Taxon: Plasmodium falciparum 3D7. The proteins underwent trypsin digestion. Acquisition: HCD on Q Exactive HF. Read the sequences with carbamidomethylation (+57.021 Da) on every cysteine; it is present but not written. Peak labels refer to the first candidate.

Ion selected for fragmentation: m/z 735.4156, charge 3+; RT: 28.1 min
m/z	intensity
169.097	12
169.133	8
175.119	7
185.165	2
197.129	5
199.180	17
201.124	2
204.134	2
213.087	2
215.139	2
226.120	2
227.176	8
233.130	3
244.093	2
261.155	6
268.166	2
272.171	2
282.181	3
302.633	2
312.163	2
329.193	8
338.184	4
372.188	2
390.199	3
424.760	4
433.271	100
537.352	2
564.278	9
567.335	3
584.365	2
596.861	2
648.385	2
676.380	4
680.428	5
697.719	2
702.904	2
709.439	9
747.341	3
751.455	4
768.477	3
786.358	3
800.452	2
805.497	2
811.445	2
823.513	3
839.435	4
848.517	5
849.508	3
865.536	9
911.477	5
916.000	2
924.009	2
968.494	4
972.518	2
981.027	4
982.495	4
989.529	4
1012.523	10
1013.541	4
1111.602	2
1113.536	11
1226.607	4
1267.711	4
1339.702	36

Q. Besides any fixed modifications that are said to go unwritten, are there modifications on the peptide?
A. None to report.

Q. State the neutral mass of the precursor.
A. With 1.00728 as the proton mass, (m/z − 1.00728) × 3 = 2203.225 Da.

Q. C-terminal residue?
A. R (arginine).

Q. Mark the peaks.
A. PA internal 169.10, y1 175.12, a2 199.18, PD internal 213.09, b2 227.18, PAL internal 282.18, y3-NH3 312.16, y3 329.19, y8-NH3 2+ 424.76, y8 2+ 433.27, PALVR internal 537.35, y5-NH3 567.34, y5 584.37, y11 2+ 596.86, y19 3+ 697.72, y13 2+ 702.90, y7-NH3 751.46, y7 768.48, b7 800.45, y8-NH3 848.52, y8 865.54, y17 2+ 924.01, y18-NH3 2+ 981.03, y18 2+ 989.53, b9 1012.52, b10 1111.60, b12 1339.70

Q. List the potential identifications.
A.
#1 IIMATNRPDVLDPALVRPGR (firm)